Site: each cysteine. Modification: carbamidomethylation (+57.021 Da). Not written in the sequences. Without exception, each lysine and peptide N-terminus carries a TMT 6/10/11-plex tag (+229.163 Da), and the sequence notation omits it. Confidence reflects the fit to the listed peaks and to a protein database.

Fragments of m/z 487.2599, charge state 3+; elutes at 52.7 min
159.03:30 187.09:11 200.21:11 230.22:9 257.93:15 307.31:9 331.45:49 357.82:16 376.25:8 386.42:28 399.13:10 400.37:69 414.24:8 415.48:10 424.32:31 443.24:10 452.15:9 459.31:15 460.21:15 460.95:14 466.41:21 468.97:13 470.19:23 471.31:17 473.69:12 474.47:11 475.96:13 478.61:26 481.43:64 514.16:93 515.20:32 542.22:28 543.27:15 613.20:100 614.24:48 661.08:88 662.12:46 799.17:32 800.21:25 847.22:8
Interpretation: LAQAWFN(deam)SHR
Confidence in the match: very high, 98%
Modified residues: deamidation on N7
Chemical formula: C64[13C]4H99N18[15N]O17
Precursor mass error: +0.5 ppm
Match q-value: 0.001
Protein: PAT complex subunit CCDC47 (Ccdc47, Q9D024)
Location: 163-172
Precursor neutral mass: 1458.758 Da
Assignments: {"159.03": "imm. W", "200.21": "y(3)^2+", "331.45": "y(5)^2+", "399.13": "y(3)", "400.37": "b(5)^2+", "414.24": "b(2)", "424.32": "y(6)^2+", "473.69": "b(6)^2+", "481.43": "prec-18^3+", "514.16": "y(4) or a(3)", "542.22": "b(3)", "613.20": "b(4)", "614.24": "b(4) iso1", "661.08": "y(5)", "662.12": "y(5) iso1", "799.17": "b(5)", "847.22": "y(6)"}

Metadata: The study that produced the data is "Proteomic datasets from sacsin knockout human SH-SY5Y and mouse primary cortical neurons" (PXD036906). The sample was taken from Mus musculus. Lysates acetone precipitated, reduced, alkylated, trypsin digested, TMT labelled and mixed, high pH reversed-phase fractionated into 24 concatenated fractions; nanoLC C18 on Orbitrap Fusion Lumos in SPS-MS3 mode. Cleaved with trypsin. For these spectra the fragmentation method was CID. Expect fragment mass errors of up to 0.5 m/z.